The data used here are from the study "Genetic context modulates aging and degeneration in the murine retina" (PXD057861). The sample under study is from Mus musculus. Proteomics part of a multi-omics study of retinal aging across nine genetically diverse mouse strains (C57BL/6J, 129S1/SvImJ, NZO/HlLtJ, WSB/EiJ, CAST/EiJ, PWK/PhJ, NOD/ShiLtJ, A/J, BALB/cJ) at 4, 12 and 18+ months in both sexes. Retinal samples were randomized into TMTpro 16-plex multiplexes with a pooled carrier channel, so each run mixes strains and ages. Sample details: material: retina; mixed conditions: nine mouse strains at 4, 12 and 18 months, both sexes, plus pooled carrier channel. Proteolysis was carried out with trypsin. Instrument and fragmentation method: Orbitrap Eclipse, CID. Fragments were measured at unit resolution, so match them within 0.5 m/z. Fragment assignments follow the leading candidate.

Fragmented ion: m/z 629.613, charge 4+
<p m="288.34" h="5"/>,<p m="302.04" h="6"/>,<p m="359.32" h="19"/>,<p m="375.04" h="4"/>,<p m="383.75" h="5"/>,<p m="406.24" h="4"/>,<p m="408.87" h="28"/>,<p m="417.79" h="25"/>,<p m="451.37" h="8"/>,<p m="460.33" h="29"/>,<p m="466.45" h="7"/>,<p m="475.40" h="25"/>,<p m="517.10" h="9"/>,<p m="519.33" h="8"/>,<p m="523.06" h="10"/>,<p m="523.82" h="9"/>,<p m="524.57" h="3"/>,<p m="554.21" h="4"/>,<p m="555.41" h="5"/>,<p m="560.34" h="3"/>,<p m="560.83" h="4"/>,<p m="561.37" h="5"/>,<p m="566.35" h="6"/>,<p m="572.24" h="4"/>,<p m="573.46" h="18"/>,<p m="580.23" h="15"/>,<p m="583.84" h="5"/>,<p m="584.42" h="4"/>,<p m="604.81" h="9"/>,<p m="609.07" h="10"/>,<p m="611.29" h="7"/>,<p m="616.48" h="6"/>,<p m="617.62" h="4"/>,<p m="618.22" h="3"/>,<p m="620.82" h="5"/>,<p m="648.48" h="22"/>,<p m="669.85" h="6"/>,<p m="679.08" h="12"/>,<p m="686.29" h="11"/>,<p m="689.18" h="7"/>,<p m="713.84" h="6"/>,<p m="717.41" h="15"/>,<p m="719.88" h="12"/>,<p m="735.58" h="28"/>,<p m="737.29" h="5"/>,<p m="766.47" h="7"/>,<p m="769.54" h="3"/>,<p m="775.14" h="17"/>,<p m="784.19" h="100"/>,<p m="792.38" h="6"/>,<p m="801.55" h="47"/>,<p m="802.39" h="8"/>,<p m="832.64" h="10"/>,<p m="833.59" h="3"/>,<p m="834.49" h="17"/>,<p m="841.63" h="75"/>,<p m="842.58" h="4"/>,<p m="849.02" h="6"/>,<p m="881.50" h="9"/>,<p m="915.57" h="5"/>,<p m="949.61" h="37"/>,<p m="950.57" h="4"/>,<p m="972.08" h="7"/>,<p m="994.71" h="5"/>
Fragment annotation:
y(2)	288.34
y(3)	359.32
y(4)	460.33
y(5)	573.46
y(7)	801.55
y(13) 2+	679.08
y(15) 2+	784.19
y(16) 2+	841.63
b(1)	406.24
b(2)	519.33
b(3)	648.48
b(5)	834.49
b(5) 2+	417.79
b(6)	949.61
b(6) 2+	475.40
b(9) 2+	609.07
b(15) 2+	915.57
b(16) 2+	972.08
y(5)-H2O	555.41
y(15)-H2O 2+	775.14
y(16)-H2O 2+	832.64
b(4)-H2O	717.41
b(4) or y(14) 2+	735.58
y(7) 13C	802.39
b(6) 13C	950.57
Candidate: (tmtpro)-TLESVDPLGGLNTIDILTAIR 99%
Modifications: a TMTpro tag on the N-terminus
Molecular formula: C105[13C]7H192N26[15N]2O36
Calculated mass: 2514.4230 Da
Protein match: Dynamin-1-like protein (Dnm1l, Q8K1M6)
Position in protein: 377-397
Residues whose order the peaks leave open: S4-V5, P7-L8, G10-I14, I20-R21